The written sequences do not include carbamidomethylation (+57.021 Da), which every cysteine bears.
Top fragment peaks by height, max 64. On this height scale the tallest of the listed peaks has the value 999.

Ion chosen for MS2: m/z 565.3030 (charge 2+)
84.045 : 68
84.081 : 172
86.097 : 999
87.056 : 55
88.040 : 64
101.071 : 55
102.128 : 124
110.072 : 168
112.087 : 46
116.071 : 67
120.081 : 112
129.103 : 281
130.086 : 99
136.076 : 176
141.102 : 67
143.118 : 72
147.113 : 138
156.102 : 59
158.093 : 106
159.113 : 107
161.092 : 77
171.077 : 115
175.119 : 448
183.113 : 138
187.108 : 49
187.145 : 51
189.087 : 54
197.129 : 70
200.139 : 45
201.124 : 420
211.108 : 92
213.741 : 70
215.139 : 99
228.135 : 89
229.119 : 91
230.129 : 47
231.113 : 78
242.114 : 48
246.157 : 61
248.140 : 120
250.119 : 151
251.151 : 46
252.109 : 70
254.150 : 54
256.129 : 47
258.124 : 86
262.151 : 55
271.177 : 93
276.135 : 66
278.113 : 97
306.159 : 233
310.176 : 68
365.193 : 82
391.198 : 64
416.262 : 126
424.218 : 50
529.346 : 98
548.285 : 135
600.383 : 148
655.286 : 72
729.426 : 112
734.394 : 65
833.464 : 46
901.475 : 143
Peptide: LNGDEALAVAR as its M+1 isotope
Estimated probability: 0.85
Lower-ranked matches: DIINHLNYK (0.10)
More than one peptide fits the precursor and some of the fragments.
Modifications: none
Chemical formula: C47H81N15O17
Calculated mass: 1127.5935 Da
Intensity explained: 36%
Bonds covered: 7 of 10
Precursor neutral mass: 1128.591 Da (M+1 peak)
Explained peaks (top candidate):
84.045 : 68 = imm(E-H2O)
84.081 : 172 = ?
86.097 : 999 = imm(L/I)
87.056 : 55 = imm(N)
88.040 : 64 = imm(D)
101.071 : 55 = ?
102.128 : 124 = ?
110.072 : 168 = ?
112.087 : 46 = imm(R-NH3)
116.071 : 67 = ?
120.081 : 112 = ?
129.103 : 281 = ?
130.086 : 99 = ?
136.076 : 176 = ?
141.102 : 67 = ?
143.118 : 72 = ?
147.113 : 138 = ?
156.102 : 59 = ?
158.093 : 106 = y1-NH3
159.113 : 107 = ?
161.092 : 77 = ?
171.077 : 115 = ?
175.119 : 448 = y1
183.113 : 138 = ?
187.108 : 49 = ?
187.145 : 51 = ?
189.087 : 54 = ?
197.129 : 70 = ?
200.139 : 45 = a2
201.124 : 420 = ?
211.108 : 92 = b2-NH3
213.741 : 70 = ?
215.139 : 99 = ?
228.135 : 89 = b2
229.119 : 91 = ?
230.129 : 47 = ?
231.113 : 78 = ?
242.114 : 48 = ?
246.157 : 61 = y2
248.140 : 120 = ?
250.119 : 151 = ?
251.151 : 46 = ?
252.109 : 70 = ?
254.150 : 54 = ?
256.129 : 47 = ?
258.124 : 86 = ?
262.151 : 55 = ?
271.177 : 93 = ?
276.135 : 66 = ?
278.113 : 97 = ?
306.159 : 233 = ?
310.176 : 68 = ?
365.193 : 82 = ?
391.198 : 64 = ?
416.262 : 126 = y4
424.218 : 50 = ?
529.346 : 98 = y5
548.285 : 135 = ?
600.383 : 148 = y6
655.286 : 72 = ?
729.426 : 112 = y7
734.394 : 65 = ?
833.464 : 46 = ?
901.475 : 143 = y9

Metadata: The sample was prepared from Staphylococcus aureus. Experimental condition: strain: SA191REV (sequence type 239); material: cells; medium: LB. The proteins were cleaved with trypsin. Mass spectrometer: Q Exactive HF.